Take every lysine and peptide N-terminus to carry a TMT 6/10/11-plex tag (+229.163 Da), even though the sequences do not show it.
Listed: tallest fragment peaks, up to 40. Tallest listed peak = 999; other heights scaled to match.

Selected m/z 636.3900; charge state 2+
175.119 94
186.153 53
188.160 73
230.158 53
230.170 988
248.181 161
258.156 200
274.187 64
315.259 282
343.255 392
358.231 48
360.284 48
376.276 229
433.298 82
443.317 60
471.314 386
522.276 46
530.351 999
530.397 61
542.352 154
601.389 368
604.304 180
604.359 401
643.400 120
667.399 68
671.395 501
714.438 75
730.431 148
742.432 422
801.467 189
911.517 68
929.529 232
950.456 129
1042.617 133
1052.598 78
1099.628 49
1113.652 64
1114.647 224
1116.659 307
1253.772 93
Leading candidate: LQAEAPGK
Estimated confidence: 0.99
Close rivals: none found
Modified residues: only the fixed ones | Formula: C51[13C]8H100N12[15N]2O16 | Mass error: +0.3 ppm | Bond coverage: 7 of 7 | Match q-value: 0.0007
Identified fragments:
376.276 y1 +K
433.298 y2 +G
530.351 y3 +P
601.389 y4 +A
730.431 y5 +E
801.467 y6 +A
929.529 y7 +Q
343.255 b1 +L
471.314 b2 +Q
542.352 b3 +A
671.395 b4 +E
742.432 b5 +A
911.517 y7-H2O
315.259 a1
443.317 a2
643.400 a4
714.438 a5
230.170 whole tag

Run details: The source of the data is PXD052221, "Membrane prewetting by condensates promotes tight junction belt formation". The sample was sourced from Canis lupus familiaris. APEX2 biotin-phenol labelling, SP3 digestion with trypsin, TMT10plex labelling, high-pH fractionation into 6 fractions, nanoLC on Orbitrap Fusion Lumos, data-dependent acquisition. Recorded for this sample: strain: MDCK-II. Enzyme used for proteolysis: trypsin. The measurements were made on Orbitrap Fusion Lumos.